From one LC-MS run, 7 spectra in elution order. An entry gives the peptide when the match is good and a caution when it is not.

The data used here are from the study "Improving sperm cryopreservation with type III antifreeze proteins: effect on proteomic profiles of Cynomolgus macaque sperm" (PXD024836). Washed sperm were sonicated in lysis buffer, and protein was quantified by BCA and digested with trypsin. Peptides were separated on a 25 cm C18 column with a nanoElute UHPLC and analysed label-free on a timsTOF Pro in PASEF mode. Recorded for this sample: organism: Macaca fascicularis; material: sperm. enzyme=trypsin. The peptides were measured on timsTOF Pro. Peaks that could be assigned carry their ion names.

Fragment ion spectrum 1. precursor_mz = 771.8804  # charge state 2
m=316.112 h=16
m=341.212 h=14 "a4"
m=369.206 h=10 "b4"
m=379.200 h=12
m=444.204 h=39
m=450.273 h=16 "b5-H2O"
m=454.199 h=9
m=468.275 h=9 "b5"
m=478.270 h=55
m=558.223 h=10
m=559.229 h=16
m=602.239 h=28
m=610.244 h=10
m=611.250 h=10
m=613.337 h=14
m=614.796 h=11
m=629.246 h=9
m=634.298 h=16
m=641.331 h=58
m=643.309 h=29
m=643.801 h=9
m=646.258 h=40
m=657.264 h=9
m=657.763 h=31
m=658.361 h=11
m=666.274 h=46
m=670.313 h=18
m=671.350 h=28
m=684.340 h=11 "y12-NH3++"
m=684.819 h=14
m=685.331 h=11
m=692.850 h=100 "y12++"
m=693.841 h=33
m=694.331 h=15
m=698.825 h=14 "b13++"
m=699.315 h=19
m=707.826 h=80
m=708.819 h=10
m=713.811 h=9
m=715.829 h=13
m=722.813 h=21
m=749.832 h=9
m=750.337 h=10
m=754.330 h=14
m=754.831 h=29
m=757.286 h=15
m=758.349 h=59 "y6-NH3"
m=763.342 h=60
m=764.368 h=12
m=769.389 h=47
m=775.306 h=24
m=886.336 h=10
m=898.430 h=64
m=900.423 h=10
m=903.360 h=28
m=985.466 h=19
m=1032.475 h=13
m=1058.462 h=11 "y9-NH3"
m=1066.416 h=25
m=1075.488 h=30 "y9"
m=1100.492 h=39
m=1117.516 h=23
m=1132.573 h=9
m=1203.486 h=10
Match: SAPIVGDQEQAEK(carb)K
Certainty: 0.20
Other possibilities: SAPIVGDQEQAEKK(carb) (prob. 0.15)

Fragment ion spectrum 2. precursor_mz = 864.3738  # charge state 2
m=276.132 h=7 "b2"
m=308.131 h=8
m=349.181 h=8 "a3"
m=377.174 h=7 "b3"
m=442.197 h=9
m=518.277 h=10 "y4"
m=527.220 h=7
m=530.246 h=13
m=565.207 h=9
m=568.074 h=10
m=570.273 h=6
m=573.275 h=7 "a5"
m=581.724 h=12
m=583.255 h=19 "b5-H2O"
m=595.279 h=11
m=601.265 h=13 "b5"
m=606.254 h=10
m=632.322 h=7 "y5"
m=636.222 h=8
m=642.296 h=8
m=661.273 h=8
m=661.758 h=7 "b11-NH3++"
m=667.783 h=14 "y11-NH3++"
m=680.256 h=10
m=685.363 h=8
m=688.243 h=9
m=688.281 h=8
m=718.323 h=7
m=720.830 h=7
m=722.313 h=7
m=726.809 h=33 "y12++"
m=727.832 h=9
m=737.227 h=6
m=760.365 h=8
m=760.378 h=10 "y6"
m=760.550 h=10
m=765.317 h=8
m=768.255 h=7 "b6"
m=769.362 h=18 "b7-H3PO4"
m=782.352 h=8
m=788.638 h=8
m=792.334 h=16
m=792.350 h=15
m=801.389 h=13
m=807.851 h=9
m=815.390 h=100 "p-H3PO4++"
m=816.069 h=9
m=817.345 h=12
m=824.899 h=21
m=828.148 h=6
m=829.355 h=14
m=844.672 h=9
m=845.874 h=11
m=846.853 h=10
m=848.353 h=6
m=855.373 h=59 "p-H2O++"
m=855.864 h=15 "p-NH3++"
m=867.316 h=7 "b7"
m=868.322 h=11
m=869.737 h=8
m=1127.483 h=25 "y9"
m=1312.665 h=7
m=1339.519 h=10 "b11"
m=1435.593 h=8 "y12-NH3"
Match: FQTSHS(ph)VTQNEELK
Certainty: 0.70
Other possibilities: FQTSHSVT(ph)QNEELK (prob. 0.05)

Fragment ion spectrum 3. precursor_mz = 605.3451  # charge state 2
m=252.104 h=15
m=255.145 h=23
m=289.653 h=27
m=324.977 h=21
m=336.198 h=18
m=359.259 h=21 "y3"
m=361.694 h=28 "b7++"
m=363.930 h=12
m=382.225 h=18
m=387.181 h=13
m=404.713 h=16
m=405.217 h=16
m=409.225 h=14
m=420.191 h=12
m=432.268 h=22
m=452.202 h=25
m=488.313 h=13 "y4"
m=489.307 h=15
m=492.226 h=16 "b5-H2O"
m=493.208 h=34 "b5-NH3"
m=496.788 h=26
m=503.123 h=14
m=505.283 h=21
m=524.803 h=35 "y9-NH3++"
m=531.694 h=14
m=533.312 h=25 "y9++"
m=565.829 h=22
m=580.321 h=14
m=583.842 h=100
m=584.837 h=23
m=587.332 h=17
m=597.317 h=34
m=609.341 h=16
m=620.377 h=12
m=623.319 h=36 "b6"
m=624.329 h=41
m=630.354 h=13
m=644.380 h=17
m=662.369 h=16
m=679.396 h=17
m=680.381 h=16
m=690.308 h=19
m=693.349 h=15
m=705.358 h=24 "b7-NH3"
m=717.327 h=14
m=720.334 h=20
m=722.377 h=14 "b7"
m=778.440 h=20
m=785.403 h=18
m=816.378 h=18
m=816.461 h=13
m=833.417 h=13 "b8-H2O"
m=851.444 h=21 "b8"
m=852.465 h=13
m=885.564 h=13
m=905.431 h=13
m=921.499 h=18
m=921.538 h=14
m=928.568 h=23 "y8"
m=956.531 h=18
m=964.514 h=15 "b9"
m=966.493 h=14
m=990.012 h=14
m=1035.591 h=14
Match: GSHGK(carb)IVELVK
Certainty: 0.90
Other possibilities: none in contention

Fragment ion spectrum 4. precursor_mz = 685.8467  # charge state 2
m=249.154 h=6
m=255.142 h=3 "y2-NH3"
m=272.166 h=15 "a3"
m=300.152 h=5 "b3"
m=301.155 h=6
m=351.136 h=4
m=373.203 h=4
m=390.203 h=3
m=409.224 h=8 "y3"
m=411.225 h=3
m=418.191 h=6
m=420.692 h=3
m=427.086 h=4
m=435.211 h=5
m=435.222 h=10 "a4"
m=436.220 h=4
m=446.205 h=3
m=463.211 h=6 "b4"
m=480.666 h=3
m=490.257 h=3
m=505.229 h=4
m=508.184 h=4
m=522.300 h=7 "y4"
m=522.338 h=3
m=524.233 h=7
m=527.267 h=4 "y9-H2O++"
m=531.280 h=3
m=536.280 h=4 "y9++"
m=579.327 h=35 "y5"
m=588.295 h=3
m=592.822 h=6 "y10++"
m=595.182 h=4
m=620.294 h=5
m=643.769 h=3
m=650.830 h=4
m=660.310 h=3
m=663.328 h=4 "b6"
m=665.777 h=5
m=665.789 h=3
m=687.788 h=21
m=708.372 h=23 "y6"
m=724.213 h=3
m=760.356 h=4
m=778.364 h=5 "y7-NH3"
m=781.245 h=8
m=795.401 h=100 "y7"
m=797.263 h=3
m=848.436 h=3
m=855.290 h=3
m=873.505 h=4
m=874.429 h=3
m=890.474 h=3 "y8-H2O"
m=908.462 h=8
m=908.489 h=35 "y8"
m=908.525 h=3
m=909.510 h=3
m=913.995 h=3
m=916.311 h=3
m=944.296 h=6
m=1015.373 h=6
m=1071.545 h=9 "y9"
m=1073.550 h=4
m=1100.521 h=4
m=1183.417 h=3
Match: ADLYISEGLHPR
Certainty: 0.99
Other possibilities: none in contention

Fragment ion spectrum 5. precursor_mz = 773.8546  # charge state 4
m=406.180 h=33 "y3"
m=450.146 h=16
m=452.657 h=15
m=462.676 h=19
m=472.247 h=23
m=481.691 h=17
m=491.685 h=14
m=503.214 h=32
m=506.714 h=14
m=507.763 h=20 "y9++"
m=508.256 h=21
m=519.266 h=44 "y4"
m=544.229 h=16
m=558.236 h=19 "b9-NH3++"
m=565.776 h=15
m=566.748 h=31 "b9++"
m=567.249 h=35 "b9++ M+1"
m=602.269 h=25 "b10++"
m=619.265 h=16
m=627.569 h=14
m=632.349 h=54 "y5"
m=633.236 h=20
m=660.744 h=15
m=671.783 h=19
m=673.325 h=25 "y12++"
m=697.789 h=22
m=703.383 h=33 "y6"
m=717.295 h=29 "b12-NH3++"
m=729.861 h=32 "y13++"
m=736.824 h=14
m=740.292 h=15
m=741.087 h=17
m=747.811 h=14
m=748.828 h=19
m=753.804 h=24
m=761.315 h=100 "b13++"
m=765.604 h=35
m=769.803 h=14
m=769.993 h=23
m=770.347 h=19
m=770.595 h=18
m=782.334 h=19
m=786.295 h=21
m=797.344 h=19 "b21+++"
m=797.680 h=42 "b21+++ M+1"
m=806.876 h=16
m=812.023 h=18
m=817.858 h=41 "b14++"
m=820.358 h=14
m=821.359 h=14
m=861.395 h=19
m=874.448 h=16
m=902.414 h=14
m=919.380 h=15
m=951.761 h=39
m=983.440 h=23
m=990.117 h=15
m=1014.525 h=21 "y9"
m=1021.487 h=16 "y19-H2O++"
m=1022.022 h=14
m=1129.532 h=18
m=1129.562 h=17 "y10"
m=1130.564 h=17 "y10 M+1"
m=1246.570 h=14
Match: LQENNHC(cam)HVAC(cam)SALITDDLT(-h2o)DAIIC(cam)AR
Certainty: 0.20
Other possibilities: LQENNHC(cam)HVAC(cam)SALITDDLTD(-h2o)AIIC(cam)AR (prob. 0.15)

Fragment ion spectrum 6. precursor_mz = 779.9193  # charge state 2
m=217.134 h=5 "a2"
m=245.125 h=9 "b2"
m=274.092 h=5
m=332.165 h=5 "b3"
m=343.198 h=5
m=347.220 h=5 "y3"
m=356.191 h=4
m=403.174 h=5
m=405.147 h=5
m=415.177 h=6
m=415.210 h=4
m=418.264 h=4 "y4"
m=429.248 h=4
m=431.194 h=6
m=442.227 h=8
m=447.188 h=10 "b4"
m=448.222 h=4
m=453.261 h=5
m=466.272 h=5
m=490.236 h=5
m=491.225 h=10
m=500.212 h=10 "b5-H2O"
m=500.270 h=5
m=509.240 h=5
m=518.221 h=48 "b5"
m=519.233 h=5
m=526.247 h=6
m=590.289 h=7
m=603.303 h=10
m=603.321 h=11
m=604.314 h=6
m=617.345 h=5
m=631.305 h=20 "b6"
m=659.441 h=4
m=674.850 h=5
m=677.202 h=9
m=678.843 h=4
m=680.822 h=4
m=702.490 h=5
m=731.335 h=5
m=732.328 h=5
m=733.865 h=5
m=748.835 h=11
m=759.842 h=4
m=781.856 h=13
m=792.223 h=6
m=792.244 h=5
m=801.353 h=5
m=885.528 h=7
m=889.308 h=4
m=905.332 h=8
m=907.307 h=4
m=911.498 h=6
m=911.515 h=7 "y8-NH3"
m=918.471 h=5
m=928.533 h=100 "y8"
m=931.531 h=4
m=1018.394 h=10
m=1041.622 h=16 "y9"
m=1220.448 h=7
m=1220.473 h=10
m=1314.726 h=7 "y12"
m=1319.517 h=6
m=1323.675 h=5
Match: MISDAIPELK(carb)ASIK
Certainty: 0.35
Other possibilities: none in contention

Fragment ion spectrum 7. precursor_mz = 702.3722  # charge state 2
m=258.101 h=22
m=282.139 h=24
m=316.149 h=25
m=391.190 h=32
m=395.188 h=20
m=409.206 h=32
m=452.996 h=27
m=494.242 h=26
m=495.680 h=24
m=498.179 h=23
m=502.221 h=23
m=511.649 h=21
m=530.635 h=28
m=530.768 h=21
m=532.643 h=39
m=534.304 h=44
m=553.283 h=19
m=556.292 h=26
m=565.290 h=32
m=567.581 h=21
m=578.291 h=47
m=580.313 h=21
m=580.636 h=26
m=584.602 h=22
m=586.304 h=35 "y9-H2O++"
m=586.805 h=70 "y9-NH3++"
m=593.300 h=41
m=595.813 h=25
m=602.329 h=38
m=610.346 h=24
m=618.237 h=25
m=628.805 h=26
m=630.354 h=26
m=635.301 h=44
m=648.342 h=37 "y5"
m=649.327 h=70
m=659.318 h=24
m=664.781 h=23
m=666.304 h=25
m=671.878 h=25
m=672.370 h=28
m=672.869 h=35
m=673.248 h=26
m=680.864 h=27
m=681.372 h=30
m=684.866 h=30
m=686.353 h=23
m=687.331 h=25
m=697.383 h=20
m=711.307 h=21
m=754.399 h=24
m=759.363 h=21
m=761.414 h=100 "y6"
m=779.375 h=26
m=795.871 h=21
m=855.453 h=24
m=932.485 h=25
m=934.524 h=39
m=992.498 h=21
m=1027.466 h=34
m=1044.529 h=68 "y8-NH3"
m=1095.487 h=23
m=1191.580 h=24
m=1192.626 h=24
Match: TLQEK(carb)LDSWLK
Certainty: 0.30
Other possibilities: none in contention